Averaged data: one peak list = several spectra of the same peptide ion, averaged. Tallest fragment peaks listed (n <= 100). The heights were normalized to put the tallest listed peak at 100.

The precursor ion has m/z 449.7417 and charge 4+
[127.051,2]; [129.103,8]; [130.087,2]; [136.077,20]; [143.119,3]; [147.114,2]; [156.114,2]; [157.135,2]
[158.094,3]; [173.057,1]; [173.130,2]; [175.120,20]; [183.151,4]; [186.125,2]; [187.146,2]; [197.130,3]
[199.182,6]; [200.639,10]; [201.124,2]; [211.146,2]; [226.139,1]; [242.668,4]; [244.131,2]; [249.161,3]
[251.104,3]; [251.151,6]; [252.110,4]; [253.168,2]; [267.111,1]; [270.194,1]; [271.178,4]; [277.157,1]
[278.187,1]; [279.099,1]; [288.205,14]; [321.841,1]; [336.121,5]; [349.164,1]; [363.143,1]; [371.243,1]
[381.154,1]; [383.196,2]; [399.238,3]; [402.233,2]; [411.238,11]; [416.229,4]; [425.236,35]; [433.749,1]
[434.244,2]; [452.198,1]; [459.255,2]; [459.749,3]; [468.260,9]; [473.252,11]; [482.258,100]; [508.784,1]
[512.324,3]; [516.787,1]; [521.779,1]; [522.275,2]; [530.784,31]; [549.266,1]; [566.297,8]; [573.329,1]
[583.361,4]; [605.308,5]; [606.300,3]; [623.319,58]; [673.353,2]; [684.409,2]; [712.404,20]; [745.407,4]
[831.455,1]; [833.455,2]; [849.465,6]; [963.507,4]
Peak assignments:
m/z 482.258: b8 2+
m/z 623.319: y5
m/z 425.236: b7 2+
m/z 530.784: b9 2+
m/z 175.120: y1
m/z 712.404: b6
m/z 136.077: Y immonium
m/z 288.205: y2
m/z 473.252: b8-H2O 2+
m/z 566.297: y4
m/z 849.465: b7
m/z 336.121: internal-GDY
m/z 605.308: y5-H2O
m/z 963.507: b8
m/z 271.178: y2-NH3
m/z 252.110: internal-HN
m/z 183.151: internal-PL-CO
m/z 583.361: b5
m/z 416.229: b7-H2O 2+
m/z 512.324: b4
m/z 399.238: b3
m/z 158.094: y1-NH3
m/z 249.161: internal-YL-CO
m/z 251.104: internal-DY-CO
m/z 434.244: y3-NH3
m/z 684.409: a6
m/z 253.168: b2-NH3
m/z 383.196: internal-PLGD
m/z 673.353: b12 2+
m/z 522.275: b9-NH3 2+
m/z 833.455: y7
m/z 211.146: internal-PL
m/z 267.111: internal-EH
m/z 521.779: b9-H2O 2+
m/z 226.139: y3 2+
m/z 381.154: internal-EHN
m/z 321.841: b8 3+
m/z 277.157: internal-YL
m/z 270.194: b2
m/z 173.057: internal-GD
m/z 371.243: a3
m/z 279.099: internal-DY
m/z 452.198: internal-AEHN
m/z 349.164: internal-HNP
m/z 549.266: y4-NH3
m/z 363.143: internal-EHN-H2O
m/z 831.455: b7-H2O
Leading candidate: LRELAEHNPLGDYLR
How sure: 0.99
Modifications: none; Formula: C79H126N24O24; Monoisotopic mass: 1794.9377 Da; Share of listed intensity explained: 81%; Backbone bonds with an ion: 13 of 14; Stretches of unproven order: L1-R2

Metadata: Sample: Escherichia coli. Precursor fragmentation: HCD.